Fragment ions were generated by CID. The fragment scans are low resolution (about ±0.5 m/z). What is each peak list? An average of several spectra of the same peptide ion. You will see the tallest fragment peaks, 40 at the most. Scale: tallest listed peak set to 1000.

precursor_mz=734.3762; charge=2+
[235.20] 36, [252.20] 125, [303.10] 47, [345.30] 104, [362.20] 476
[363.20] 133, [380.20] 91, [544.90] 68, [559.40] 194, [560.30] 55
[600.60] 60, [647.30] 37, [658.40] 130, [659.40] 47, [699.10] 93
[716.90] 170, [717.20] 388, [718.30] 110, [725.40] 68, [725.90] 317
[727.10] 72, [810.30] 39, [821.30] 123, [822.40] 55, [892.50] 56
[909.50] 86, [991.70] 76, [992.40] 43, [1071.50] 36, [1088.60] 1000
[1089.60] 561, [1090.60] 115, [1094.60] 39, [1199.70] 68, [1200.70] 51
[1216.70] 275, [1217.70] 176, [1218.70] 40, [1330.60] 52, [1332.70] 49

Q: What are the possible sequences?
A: HNQPGLYVGQQAR - firm, 99%

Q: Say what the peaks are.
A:
- b2-NH3, 235.20
- b2, 252.20
- b3-H2O, 362.20
- b3, 380.20
- y10²⁺, 544.90
- y5, 559.40
- y5+i, 560.30
- b6, 647.30
- y6, 658.40
- y6+i, 659.40
- prec-H2O²⁺, 725.40
- b7, 810.30
- y7, 821.30
- y7+i, 822.40
- b8-NH3, 892.50
- b8, 909.50
- y9, 991.70
- y10-NH3, 1071.50
- y10, 1088.60
- y10+i, 1089.60
- b10, 1094.60
- y11-NH3, 1199.70
- y11-NH3+i, 1200.70
- y11, 1216.70
- y11+i, 1217.70
- y12, 1330.60

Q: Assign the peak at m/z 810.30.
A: The signal at m/z 810.30 is annotated b7: the first 7 residues (HNQPGLY), charge 1+.